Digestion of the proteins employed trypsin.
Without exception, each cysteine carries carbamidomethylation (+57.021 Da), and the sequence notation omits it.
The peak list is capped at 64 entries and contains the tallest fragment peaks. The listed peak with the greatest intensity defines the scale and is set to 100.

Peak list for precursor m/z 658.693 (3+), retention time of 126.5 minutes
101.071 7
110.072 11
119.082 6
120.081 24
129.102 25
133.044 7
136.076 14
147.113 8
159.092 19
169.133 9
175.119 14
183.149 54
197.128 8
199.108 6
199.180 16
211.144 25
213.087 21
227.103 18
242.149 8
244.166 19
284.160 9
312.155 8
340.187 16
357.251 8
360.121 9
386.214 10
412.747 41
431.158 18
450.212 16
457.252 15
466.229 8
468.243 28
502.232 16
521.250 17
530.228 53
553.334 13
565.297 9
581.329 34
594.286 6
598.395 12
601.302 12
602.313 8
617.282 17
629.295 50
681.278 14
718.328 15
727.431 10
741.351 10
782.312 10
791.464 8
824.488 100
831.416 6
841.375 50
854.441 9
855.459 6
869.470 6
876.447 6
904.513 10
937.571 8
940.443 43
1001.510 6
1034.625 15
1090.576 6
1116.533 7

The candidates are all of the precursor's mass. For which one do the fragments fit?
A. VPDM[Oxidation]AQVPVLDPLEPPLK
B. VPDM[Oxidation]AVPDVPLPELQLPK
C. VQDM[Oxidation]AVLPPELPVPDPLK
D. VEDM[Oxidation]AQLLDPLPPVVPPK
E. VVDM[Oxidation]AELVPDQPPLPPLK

Option B. b and y ions with a match: 5 for A, 15 for B, 2 for C, 2 for D and 2 for E.

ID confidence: very strong
Labelled peaks:
mz,ion
101.071,Imm-Q
129.102,y1-H2O+
147.113,y1+
169.133,a2+
183.149,int(PL-CO)
197.128,b2+
199.108,int(PE-CO)
211.144,int(PL)
213.087,int(PD)
227.103,int(PE)
242.149,int(LQ)
244.166,y2+
284.160,a3+
312.155,b3+
340.187,int(LPE)
357.251,y3+
360.121,int(PDM[Oxidation])
412.747,y7++
431.158,int(PDM[Oxidation]A)
466.229,b5-CH4SO+
468.243,int(PELQ)
502.232,a5+
530.228,b5+
565.297,b6-CH4SO+
581.329,int(PELQL)
598.395,y5+
601.302,a6+
629.295,b6+
727.431,y6+
824.488,y7+
841.375,b8+
876.447,b9-CH4SO+
937.571,y8+
940.443,b9+
1034.625,y9+